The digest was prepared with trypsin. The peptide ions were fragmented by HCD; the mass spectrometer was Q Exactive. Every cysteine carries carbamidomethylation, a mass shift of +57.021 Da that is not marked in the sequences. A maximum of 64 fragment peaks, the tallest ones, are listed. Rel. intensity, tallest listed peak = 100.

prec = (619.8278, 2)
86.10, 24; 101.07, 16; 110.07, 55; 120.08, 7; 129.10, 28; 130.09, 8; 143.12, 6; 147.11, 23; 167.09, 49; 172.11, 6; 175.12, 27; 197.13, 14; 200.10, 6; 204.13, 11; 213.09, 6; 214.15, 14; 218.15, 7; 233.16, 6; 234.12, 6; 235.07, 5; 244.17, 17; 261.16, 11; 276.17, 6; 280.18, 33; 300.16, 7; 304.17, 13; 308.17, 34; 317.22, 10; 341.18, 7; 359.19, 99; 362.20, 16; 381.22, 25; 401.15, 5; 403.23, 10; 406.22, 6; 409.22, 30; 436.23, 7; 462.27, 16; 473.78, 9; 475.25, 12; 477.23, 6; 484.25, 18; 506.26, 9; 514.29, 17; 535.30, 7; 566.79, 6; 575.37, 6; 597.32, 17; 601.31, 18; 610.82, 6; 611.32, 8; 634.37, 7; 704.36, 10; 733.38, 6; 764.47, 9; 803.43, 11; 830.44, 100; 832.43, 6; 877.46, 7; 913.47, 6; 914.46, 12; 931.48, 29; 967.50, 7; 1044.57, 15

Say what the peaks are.
86.10 is Imm-L/I; 101.07 is Imm-Q; 110.07 is Imm-H; 175.12 is y1; 244.17 is a3; 381.22 is a4; 409.22 is b4; 475.25 is y8-H2O++; 484.25 is y8++; 610.82 is precursor-H2O++; 611.32 is precursor-H2O++ isotope; 733.38 is y6; 830.44 is y7; 967.50 is y8

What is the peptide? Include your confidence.
SALHPSQTLER
How sure: 99%

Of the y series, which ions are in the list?
y1, y6, y7 and y8.

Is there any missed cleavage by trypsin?
Zero missed sites.

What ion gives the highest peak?
You are looking at y7 at m/z 830.44, which corresponds to the last 7 residues (PSQTLER), charge 1+.